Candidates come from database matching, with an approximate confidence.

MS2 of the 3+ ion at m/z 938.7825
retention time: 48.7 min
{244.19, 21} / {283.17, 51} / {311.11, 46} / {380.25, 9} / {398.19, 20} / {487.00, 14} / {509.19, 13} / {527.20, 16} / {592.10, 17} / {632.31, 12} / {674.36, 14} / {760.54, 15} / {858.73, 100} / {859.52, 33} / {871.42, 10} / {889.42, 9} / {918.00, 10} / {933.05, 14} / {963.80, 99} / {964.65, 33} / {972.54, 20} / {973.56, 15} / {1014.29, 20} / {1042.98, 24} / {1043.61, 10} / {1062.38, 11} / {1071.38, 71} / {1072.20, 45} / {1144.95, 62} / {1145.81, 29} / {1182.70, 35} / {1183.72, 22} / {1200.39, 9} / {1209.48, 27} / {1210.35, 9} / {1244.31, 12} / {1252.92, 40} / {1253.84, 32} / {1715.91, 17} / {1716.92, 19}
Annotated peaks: y_2+ (244.19), y_5+ (632.31), y_6+ (760.54), y_8+ (972.54), y_8++ (487.00), y_10+ (1182.70), y_10++ (592.10), y_15+ (1715.91), y_15++ (858.73), y_17++ (963.80), y_18++ (1014.29), y_19++ (1042.98), y_20++ (1071.38), y_21++ (1144.95), y_22++ (1209.48), y_23++ (1252.92), b_2+ (311.11), b_3+ (398.19), b_4+ (527.20), b_5+ (674.36), b_8+ (889.42), b_3-H2O+ (380.25), b_4-H2O+ (509.19), b_8-H2O+ (871.42), a_2+ (283.17), p-H2O+++ (933.05), y_8+ isotope (973.56), y_10+ isotope (1183.72), y_15+ isotope (1716.92)
Possible sequences:
- M[Oxidation]YSEFGGTPIPDSSFPLPDKPYQPK: very high
Mods: oxidation on M1
Formula: C130H188N28O40S
Calculated mass: 2813.3258 Da
Error: -0.1 ppm
Measured neutral mass: 2813.326 Da
Order not fixed by the main ion series: M1-Y2, P9-I10, P11-F15, P16-L17, P18-D19, P21-Q23, P24-K25

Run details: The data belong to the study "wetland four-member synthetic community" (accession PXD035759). The sample: organism: Ruminiclostridium cellulolyticum + Desulfovibrio vulgaris + Methanospirillum hungatei + Methanosaeta concilii; strain: H10 + Hildenborough + JF-1 + GP6; material: cells (quad-culture cell pellet); medium: modified VM medium with 10 g/L cellulose. Digestion of the proteins employed trypsin. Instrument: LTQ Orbitrap Elite, HCD. The fragment scans are low resolution (about ±0.5 m/z).